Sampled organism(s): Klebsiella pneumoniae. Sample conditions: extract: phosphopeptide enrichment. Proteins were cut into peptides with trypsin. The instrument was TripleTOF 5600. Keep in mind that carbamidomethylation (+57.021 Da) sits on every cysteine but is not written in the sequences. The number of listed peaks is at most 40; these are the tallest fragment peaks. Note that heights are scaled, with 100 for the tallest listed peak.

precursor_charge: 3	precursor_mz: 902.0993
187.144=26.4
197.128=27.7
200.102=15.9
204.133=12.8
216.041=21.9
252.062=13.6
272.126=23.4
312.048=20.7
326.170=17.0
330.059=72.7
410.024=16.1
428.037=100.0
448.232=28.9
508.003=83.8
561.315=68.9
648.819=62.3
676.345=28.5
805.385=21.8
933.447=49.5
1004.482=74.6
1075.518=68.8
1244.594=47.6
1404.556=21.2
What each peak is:
187.14	a2
197.13	b2-H2O
200.10	int AQ
326.17	b3-H2O
448.23	y3
561.32	y4
676.35	y5
805.39	y6
933.45	y7
1004.48	y8
1075.52	y9
1244.59	b13
Hits:
- LTEAGATSAHYAAWAQAAQEDICLR (prob. 0.90)
Mods: only the fixed ones
Formula: C116H178N34O39S
Monoisotopic mass: 2703.2711 Da
Intensity explained: 51%
Observed mass: 2703.276 Da